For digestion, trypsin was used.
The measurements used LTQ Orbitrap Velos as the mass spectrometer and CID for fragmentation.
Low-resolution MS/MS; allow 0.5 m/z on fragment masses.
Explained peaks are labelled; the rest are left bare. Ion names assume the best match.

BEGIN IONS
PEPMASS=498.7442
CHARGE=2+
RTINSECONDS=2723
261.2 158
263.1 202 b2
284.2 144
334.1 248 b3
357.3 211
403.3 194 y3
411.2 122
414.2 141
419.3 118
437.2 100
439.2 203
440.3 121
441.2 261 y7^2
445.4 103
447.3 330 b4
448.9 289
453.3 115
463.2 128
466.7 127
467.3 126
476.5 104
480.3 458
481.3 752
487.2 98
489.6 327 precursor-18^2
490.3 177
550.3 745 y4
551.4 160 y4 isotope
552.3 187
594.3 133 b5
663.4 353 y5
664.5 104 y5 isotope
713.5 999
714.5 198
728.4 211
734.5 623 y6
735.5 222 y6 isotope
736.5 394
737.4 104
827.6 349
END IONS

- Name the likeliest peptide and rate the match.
  DM(+15.99)ALFLDR
Match probability: 99%

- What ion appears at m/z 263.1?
  Ion b2 is the peak at m/z 263.1: the first 2 residues (DM), charge 1+.